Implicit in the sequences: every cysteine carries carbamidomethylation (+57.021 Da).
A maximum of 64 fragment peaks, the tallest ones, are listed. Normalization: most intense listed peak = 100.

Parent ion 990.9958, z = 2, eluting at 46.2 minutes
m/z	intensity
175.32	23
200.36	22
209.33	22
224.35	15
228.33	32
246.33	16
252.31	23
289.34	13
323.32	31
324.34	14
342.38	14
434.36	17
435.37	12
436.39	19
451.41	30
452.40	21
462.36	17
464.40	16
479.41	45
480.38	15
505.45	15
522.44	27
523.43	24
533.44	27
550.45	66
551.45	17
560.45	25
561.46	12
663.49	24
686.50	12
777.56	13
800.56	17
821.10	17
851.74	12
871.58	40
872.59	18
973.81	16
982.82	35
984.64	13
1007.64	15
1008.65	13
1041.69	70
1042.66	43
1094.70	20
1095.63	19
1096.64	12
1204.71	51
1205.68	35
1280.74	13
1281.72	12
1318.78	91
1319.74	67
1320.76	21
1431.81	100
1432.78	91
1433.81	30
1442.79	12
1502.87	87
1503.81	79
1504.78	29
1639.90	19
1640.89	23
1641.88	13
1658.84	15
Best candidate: NLNHALNYGIANYAYNR
Conf.: 0.99
Elemental formula: C88H129N27O26 | Theoretical neutral mass: 1979.9602 Da | Precursor error: +8.5 ppm | Explained intensity: 72% | Protein match: Uncharacterized protein (30M24.380, Q586P5) | Location: 825-841 | Measured neutral mass: 1979.977 Da
Peak annotations: 175.32 -> y1, 200.36 -> a2, 228.33 -> b2, 289.34 -> y2, 342.38 -> b3, 434.36 -> y3-H2O, 451.41 -> a4, 452.40 -> y3, 462.36 -> b4-NH3, 479.41 -> b4, 480.38 -> b4 isotope, 505.45 -> y4-H2O, 522.44 -> a5, 523.43 -> y4, 533.44 -> b5-NH3, 550.45 -> b5, 551.45 -> b5 isotope, 663.49 -> b6, 686.50 -> y5, 777.56 -> b7, 800.56 -> y6, 871.58 -> y7, 872.59 -> y7 isotope, 984.64 -> y8, 1041.69 -> y9, 1042.66 -> y9 isotope, 1204.71 -> y10, 1205.68 -> y10 isotope, 1318.78 -> y11, 1319.74 -> y11 isotope, 1431.81 -> y12, 1432.78 -> y12 isotope, 1502.87 -> y13, 1503.81 -> y13 isotope, 1639.90 -> y14, 1640.89 -> y14 isotope

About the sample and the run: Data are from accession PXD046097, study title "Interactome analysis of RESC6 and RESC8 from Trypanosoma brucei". Origin (species): Trypanosoma brucei. Sample conditions: strain: procyclic form 29-13; material: mitochondrial extract; extract: streptavidin pulldown of biotinylated proteins; genotype: RESC8-TurboID, RESC14 RNAi. Proteins were digested with trypsin. Mass spectrometer: Orbitrap Fusion Lumos. Fragmentation method: HCD. Fragments were measured at unit resolution, so match them within 0.5 m/z.